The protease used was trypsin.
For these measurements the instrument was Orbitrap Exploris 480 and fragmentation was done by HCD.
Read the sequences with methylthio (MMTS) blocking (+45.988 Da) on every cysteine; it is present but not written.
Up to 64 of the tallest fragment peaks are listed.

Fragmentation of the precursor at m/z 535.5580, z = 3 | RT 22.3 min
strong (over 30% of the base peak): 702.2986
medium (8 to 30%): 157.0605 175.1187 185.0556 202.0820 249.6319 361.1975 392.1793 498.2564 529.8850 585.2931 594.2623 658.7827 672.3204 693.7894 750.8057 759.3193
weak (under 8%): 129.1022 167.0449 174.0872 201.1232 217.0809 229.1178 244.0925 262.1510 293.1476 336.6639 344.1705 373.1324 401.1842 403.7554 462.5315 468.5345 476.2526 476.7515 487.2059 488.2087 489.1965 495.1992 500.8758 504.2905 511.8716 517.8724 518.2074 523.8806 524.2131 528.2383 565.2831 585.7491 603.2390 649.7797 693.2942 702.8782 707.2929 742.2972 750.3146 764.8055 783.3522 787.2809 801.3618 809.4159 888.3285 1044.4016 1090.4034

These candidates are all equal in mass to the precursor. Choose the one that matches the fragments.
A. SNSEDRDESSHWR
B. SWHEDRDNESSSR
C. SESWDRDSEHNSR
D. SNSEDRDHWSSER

(A)
How many b and y ions match? 15 for A, 3 for B, 4 for C and 8 for D.

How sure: very strong
Peak identities:
175.1187	y1
361.1975	y2
498.2564	y3
249.6319	y3++
585.2931	y4
293.1476	y4++
672.3204	y5
336.6639	y5++
801.3618	y6
401.1842	y6++
594.2623	y9++
658.7827	y10++
702.2986	y11++
468.5345	y11+++
759.3193	y12++
202.0820	b2
344.1705	y2-NH3
783.3522	y6-H2O
392.1793	y6-H2O++
528.2383	y8-NH3++
585.7491	y9-NH3++
649.7797	y10-H2O++
693.2942	y11-H2O++
693.7894	y11-NH3++
750.3146	y12-H2O++
750.8057	y12-NH3++
185.0556	b2-NH3
787.2809	b7-NH3
174.0872	a2
529.8850	precursor-NH3+++
217.0809	internal SE
488.2087	internal SEDR